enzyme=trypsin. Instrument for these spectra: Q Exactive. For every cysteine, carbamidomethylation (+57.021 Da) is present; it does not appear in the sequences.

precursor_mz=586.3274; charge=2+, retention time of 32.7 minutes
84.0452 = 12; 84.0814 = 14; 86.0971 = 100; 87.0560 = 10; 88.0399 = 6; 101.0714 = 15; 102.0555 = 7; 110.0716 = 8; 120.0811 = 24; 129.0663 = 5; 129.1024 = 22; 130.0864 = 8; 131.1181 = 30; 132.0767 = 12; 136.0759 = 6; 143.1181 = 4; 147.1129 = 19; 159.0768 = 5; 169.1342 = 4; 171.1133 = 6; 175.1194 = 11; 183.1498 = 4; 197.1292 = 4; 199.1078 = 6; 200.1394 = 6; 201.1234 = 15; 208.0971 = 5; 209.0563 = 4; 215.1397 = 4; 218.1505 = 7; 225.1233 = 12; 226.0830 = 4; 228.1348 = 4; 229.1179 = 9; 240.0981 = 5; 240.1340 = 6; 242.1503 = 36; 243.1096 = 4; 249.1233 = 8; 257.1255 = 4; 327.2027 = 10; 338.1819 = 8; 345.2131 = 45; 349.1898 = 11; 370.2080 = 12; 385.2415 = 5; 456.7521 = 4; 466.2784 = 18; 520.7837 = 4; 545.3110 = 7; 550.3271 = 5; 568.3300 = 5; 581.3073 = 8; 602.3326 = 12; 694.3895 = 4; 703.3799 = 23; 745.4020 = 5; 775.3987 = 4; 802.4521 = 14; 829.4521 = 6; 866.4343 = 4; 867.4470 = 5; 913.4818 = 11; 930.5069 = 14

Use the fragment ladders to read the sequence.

The precursor at m/z 586.3274 with charge 2+ has a neutral mass of 1170.640 Da.

Beginning at water plus a proton (19.018), read the y ions from the C-terminus:
y1 147.1129: +128.0951 = K
y2 218.1505: +71.0376 = A
y3 349.1898: +131.0393 = M
y5 545.3110: +196.1212 = a mass that would fit P + V
y6 602.3326: +57.0216 = G
y7 703.3799: +101.0473 = T
y8 802.4521: +99.0722 = V
y9 930.5069: +128.0548 = Q
Last y ion to whole peptide (MH+): 241.14 = a mass that would fit L/I + Q

b ladder, read from the N-terminal end, beginning with a proton (1.007):
b2 242.1503: +241.1430 = a mass that would fit L/I + Q
b3 370.2080: +128.0577 = Q

Result: [gap 241.1430]QVTG[gap 196.1212]MAK, incomplete where a mass is shown.

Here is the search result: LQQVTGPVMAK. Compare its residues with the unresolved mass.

LQ accounts for the 241.1430 gap (calc. 241.143).
PV accounts for the 196.1212 gap (calc. 196.121).
The whole peptide comes to 1170.643 Da, against 1170.640 measured.

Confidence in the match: 0.99
Ions assigned:
84.0452: imm Q-17
84.0814: imm K-17
86.0971: imm L/I
101.0714: imm Q
129.1024: y1-18
130.0864: y1-17
147.1129: y1
159.0768: int(TG)
169.1342: int(PV-28)
197.1292: int(PV)
200.1394: y2-18
201.1234: y2-17
218.1505: y2
225.1233: b2-17
228.1348: int(QV)
242.1503: b2
257.1255: int(QQ)
349.1898: y3
370.2080: b3
456.7521: y9-18^2
520.7837: y10-18^2
545.3110: y5
602.3326: y6
703.3799: y7
802.4521: y8
913.4818: y9-17
930.5069: y9